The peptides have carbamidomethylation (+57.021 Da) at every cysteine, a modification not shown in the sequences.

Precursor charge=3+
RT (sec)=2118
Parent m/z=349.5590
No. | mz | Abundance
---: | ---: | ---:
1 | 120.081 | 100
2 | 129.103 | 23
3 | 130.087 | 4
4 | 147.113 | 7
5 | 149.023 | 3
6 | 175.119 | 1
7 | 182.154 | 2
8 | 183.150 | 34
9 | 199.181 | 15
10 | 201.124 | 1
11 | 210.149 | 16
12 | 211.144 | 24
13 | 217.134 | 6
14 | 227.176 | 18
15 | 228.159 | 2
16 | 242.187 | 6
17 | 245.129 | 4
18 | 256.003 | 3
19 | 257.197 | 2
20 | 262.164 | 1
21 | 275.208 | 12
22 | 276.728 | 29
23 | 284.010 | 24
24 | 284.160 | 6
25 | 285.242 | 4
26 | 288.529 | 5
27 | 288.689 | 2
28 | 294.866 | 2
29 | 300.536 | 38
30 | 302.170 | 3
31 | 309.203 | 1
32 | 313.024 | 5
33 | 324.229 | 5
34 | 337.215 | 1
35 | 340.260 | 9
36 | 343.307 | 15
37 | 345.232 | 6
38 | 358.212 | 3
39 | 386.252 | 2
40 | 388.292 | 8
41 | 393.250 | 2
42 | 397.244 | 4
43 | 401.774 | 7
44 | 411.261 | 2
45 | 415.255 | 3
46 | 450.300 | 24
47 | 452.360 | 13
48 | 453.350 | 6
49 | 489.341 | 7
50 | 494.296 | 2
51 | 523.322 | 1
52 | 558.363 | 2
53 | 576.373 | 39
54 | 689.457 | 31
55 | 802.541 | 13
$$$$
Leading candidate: FPLISTLKK [very high, 99%]
Elemental formula: C51H87N11O12; Share of listed intensity explained: 75%; Protein match: Acidic mammalian chitinase (CHIA, Q9BZP6); Protein's organism: Homo sapiens; Residues the ladder does not order: none
Interpreted peaks:
147.113 y1
275.208 y2
388.292 y3
489.341 y4
576.373 y5
288.689 y5^2+
689.457 y6
345.232 y6^2+
802.541 y7
401.774 y7^2+
450.300 y8^2+
300.536 y8^3+
245.129 b2
358.212 b3
129.103 y1-18
130.087 y1-17
257.197 y2-18
558.363 y5-18
217.134 a2
183.150 int PL-28
199.181 int LI-28
201.124 int IS
211.144 int PL
227.176 int LI
242.187 int LK
284.160 int IST-18
302.170 int IST
324.229 int PLI
411.261 int PLIS
415.255 int LIST
120.081 immonium F

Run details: The sample was prepared from Homo sapiens. Digestion enzyme: trypsin. The peptide ions were fragmented by HCD.